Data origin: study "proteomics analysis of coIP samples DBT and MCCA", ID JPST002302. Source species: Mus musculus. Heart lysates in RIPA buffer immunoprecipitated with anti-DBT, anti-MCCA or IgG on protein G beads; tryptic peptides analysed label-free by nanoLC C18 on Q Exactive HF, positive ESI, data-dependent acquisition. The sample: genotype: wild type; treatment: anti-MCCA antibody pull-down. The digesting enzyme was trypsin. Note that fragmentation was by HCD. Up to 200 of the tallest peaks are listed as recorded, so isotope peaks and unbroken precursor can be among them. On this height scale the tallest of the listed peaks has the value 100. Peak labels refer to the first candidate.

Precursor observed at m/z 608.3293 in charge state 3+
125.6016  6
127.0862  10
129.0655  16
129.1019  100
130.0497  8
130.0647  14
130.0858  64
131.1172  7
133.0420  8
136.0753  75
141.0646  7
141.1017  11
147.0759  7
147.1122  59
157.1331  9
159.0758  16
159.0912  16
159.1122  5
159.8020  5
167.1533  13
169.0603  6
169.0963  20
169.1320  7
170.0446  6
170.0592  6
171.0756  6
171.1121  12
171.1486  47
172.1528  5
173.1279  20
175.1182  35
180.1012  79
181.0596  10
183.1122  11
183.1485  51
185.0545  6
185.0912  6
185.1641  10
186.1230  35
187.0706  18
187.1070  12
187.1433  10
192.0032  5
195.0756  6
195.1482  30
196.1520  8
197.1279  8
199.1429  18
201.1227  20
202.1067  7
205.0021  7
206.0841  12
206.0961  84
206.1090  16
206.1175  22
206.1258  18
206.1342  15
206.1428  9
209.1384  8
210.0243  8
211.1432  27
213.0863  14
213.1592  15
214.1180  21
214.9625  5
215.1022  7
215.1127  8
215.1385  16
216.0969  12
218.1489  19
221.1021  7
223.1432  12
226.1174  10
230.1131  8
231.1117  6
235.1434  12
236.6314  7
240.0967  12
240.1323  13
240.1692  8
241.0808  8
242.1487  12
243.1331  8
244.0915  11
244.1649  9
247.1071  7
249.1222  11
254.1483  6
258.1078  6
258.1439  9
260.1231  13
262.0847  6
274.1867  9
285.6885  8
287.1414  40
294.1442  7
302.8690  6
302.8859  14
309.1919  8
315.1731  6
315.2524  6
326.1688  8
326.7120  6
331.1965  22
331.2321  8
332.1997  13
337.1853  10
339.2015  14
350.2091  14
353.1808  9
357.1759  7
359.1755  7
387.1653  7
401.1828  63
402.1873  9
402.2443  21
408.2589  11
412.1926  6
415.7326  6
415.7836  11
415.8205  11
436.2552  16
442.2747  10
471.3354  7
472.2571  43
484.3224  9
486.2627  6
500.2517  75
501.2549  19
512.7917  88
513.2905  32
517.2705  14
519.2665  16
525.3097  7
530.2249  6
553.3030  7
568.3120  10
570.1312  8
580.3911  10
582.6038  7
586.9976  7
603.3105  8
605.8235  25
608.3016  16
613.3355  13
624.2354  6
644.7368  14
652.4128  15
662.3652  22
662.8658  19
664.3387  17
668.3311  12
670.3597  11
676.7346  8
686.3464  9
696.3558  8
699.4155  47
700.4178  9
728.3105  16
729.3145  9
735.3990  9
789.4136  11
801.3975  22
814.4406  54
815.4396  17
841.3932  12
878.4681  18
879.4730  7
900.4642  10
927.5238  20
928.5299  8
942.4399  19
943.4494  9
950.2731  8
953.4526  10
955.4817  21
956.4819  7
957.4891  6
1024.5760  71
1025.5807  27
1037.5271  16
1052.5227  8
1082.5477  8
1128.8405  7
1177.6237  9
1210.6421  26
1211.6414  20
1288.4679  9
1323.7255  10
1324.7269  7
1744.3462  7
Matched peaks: 147.1122 y1 +K; 285.6885 y5^2+; 699.4155 y6 +E; 350.2091 y6^2+; 814.4406 y7 +D; 927.5238 y8 +I; 1024.5760 y9 +P; 512.7917 y9^2+; 1210.6421 y11 +GE; 605.8235 y11^2+; 1323.7255 y12 +I; 662.3652 y12^2+; 287.1414 b2 +(+26)-IM(ox); 401.1828 b3 +N; 500.2517 b4 +V; 613.3355 b5 +I; 670.3597 b6 +G; 129.1019 y1-18; 130.0858 y1-17; 568.3120 y10-18^2+; 223.1432 b2-64; 337.1853 b3-64; 436.2552 b4-64; 735.3990 b7-64; 696.3558 b12-18^2+; 472.2571 a4; 586.9976 precursor-64^3+; 326.1688 internal PID; 668.3311 internal PIDERG; 402.1873 b3 M+1; 501.2549 b4 M+1; 513.2905 y9^2+ M+1; 662.8658 y12^2+ M+1; 700.4178 y6 M+1; 815.4396 y7 M+1; 928.5299 y8 M+1; 1025.5807 y9 M+1; 1211.6414 y11 M+1; 1324.7269 y12 M+1
Shortlist:
1) (+26)-IM(ox)NVIGEPIDERGPIK (confidence 90%)
Modified residues: an acetaldehyde adduct on the N-terminus and oxidation on M2
Precursor error: +0.1 ppm
Intensity explained: 36%
Cleavages seen: 11 of 15
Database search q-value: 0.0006
Protein: ATP synthase F(1) complex catalytic subunit beta, mitochondrial (Atp5f1b, P56480)
Location: 144-159
Protein's organism: Mus musculus
Neutral mass: 1821.966 Da
Stretches of unproven order: I1-M2, R12-I15